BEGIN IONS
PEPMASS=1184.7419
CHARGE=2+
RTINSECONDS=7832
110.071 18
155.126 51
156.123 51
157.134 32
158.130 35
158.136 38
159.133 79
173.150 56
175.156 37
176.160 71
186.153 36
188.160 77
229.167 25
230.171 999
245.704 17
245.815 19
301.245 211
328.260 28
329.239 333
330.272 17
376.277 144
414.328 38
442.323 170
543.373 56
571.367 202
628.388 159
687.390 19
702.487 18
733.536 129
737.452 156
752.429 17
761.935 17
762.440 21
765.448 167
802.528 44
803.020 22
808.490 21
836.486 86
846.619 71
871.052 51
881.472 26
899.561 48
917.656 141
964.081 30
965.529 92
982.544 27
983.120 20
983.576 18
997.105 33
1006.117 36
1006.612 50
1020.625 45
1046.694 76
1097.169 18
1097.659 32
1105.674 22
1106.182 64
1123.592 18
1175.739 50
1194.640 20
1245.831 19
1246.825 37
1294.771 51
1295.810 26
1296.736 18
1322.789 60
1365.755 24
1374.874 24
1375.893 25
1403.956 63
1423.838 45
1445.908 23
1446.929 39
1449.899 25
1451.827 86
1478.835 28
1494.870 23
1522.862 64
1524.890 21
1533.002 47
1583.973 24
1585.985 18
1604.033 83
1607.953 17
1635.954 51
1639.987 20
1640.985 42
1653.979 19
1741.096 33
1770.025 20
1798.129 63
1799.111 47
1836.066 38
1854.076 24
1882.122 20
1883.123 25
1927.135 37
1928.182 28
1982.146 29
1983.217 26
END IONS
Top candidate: [TMT6plex]-VLEGHAEK[TMT6plex]EALK[TMT6plex]K[TMT6plex], 99%
Modified residues: a TMT 6/10/11-plex tag on the N-terminus, a TMT 6/10/11-plex tag on K8, a TMT 6/10/11-plex tag on K12 and a TMT 6/10/11-plex tag on K13 | Chemical formula: C96[13C]16H190N22[15N]4O28 | Share of listed intensity explained: 70% | Backbone bonds with an ion: 12 of 12 | Source protein: Lupus La protein homolog (Ssb, P32067) | Residues: 304-316 | Neutral mass: 2367.469 Da | Residues the ladder does not order: none
Fragment ions: 110.071 [imm. H]; 230.171 [tag ion]; 301.245 [a1+]; 329.239 [b1+]; 376.277 [y1+]; 414.328 [a2+]; 442.323 [b2+]; 543.373 [a3+]; 571.367 [b3+]; 628.388 [b4+]; 687.390 [internal AEK[TMT6plex]E]; 702.487 [y6++]; 733.536 [y2+]; 737.452 [a5+]; 761.935 [b10++]; 762.440 [b10++ isotope]; 765.448 [b5+]; 802.528 [y8++]; 808.490 [a6+]; 836.486 [b6+]; 846.619 [y3+]; 871.052 [y9++]; 899.561 [y10++]; 917.656 [y4+]; 964.081 [y11++]; 965.529 [b7+]; 997.105 [b12++]; 1020.625 [y12++]; 1046.694 [y5+]; 1175.739 [precursor-H2O++]; 1322.789 [b8+]; 1403.956 [y6+]; 1423.838 [a9+]; 1451.827 [b9+]; 1494.870 [a10+]; 1522.862 [b10+]; 1533.002 [y7+]; 1604.033 [y8+]; 1607.953 [a11+]; 1635.954 [b11+]; 1741.096 [y9+]; 1798.129 [y10+]

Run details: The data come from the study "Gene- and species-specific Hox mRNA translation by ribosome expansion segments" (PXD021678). Biological source: Mus musculus. The study asks how a stem-loop in the 5' UTR of mouse Hoxa9 mRNA recruits ribosomes through rRNA expansion segment ES9S. RNA-protein complexes were pulled down with 4xS1m-aptamer fusion RNAs (Hoxa9 elements P3 and P4 in C3H/10T1/2 cell lysate; Hoxa9 IRES180 and an unrelated viral IRES in E11.5 embryo lysate) against an aptamer-only control, and quantified by TMT 6plex. Sample conditions: strain: C3H/10T1/2; material: cell lysate; extract: 4xS1m aptamer RNA pulldown, RNase A eluate. Proteins were digested with trypsin. Note that the data were acquired on LTQ Orbitrap Elite with HCD fragmentation.